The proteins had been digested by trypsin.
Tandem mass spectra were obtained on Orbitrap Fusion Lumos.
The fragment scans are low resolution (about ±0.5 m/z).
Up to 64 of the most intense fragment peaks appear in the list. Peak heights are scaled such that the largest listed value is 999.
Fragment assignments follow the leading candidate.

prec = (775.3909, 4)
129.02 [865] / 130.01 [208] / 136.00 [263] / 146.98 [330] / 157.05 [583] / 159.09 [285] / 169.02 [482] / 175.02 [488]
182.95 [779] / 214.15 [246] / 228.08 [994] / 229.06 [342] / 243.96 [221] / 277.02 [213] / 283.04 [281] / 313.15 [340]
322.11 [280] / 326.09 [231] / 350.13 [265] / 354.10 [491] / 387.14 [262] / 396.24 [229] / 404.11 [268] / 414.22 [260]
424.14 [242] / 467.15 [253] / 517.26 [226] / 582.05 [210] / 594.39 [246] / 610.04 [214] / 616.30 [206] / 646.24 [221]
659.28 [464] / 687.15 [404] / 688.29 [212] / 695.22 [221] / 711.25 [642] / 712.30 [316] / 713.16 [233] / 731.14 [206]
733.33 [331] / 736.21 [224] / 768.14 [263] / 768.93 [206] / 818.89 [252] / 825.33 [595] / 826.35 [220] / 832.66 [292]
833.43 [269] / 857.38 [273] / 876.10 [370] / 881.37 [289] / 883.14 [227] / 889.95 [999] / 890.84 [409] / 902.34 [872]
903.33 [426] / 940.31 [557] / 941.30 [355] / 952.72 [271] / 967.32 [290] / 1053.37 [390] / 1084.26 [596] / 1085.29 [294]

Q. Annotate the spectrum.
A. 175.02 y1; 387.14 y3; 711.25 y6; 825.33 y7; 940.31 y8; 1053.37 y9; 659.28 b10++; 768.14 b12++; 832.66 b13++; 889.95 b14++; 967.32 b16++; 277.02 b2-H2O; 136.00 immonium Y; 712.30 y6 isotope; 826.35 y7 isotope; 941.30 y8 isotope

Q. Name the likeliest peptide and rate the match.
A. FM[+15.9949]EHIITYHEFAENPGLIDNPNLVIR (0.99)

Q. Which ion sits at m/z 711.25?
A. Ion y6 is the peak at m/z 711.25: the last 6 residues (PNLVIR), charge 1+.

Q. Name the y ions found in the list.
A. y1, y3, y6, y7, y8 and y9.